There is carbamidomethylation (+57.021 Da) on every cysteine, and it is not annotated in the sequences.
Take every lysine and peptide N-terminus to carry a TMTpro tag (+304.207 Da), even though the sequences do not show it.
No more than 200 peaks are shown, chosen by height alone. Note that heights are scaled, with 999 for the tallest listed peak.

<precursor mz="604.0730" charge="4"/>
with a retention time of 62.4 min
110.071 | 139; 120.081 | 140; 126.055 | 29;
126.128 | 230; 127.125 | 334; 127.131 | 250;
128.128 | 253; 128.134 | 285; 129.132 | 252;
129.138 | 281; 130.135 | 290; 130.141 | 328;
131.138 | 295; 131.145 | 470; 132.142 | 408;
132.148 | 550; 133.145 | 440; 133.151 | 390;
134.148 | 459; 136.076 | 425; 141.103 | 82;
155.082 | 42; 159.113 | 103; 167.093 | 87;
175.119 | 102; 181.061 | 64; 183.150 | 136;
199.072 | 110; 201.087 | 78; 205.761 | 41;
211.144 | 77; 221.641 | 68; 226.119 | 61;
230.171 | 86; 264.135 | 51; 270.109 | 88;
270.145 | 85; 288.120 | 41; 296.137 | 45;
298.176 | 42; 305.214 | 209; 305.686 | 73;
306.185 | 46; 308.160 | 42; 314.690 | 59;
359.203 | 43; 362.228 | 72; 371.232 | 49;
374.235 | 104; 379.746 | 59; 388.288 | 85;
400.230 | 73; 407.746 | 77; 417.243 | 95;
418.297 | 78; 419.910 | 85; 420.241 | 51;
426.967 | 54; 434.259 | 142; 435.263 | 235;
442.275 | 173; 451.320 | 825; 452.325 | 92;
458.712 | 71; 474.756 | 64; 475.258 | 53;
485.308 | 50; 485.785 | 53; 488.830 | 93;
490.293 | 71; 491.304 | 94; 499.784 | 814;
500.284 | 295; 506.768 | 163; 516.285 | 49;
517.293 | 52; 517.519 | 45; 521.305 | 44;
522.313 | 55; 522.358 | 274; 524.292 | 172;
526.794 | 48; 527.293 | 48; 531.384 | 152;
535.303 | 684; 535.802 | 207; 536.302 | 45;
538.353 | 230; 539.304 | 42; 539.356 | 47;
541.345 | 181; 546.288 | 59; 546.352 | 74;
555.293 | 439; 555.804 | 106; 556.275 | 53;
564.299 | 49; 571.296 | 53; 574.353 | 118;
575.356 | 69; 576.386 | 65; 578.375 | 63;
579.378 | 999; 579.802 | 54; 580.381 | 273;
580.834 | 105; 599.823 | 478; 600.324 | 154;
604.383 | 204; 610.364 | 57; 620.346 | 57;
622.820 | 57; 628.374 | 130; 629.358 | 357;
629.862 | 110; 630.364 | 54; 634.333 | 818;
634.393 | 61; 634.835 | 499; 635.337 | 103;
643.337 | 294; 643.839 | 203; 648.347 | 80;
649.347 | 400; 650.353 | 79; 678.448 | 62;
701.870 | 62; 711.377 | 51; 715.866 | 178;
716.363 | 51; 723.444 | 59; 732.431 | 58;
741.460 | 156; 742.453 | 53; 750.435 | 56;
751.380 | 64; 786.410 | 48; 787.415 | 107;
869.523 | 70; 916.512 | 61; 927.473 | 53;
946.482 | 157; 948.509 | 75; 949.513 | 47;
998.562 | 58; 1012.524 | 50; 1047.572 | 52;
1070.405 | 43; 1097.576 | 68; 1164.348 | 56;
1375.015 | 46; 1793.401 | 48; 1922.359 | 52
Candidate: HVSIQEAESYAESVGAK [fairly high, 90%]
Theoretical neutral mass: 2412.2782 Da | Protein match: Ras-related protein Rab-21 (RAB21, Q9UL25) | Species: Homo sapiens
What each peak is: 110.071 = H immonium, 126.128 = reporter ion, 127.125 = reporter ion, 127.131 = reporter ion, 128.128 = reporter ion, 128.134 = reporter ion, 129.132 = reporter ion, 129.138 = reporter ion, 130.135 = reporter ion, 130.141 = reporter ion, 131.138 = reporter ion, 131.145 = reporter ion, 132.142 = reporter ion, 132.148 = reporter ion, 133.145 = reporter ion, 133.151 = reporter ion, 134.148 = reporter ion, 136.076 = Y immonium, 201.087 = internal-EA, 221.641 = b1++, 270.109 = internal-AES-H2O, 288.120 = internal-AES, 305.214 = whole tag, 305.686 = b3-H2O++, 306.185 = b3-H2O++ iso1, 314.690 = b3++, 362.228 = b4-H2O++, 371.232 = b4++, 374.235 = y5-H2O++, 435.263 = b5++, 442.275 = b1+, 451.320 = y1+, 452.325 = y1+ iso1, 499.784 = b6++, 500.284 = b6++ iso1, 522.358 = y2+, 526.794 = b7-NH3++, 527.293 = b7-NH3++ iso1, 535.303 = b7++, 535.802 = b7++ iso1, 536.302 = b7++ iso2, 541.345 = b2+, 555.804 = y8-H2O++, 579.378 = y3+, 580.381 = y3+ iso1, 599.823 = b8++, 600.324 = b8++ iso1, 610.364 = b3-H2O+, 628.374 = b3+, 634.333 = b9-H2O++, 634.835 = b9-H2O++ iso1, 635.337 = b9-H2O++ iso2, 643.337 = b9++, 643.839 = b9++ iso1, 678.448 = y4+, 715.866 = b10-H2O++, 716.363 = b10-H2O++ iso1, 723.444 = b4-H2O+, 741.460 = b4+, 751.380 = b11-H2O++, 869.523 = b5+, 946.482 = b15++, 998.562 = b6+

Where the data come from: Sample species: Homo sapiens. The sample: strain: HEC-50B; material: cells; time: 12 days culture; extract: phosphopeptides (Fe-NTA enrichment); mixed conditions: wild type and MAPK14 knockout, 2D monolayer and 3D spheroid; fraction: 3. Proteins were subjected to digestion with trypsin. Instrument used: Orbitrap Exploris 480. Fragmentation used: HCD.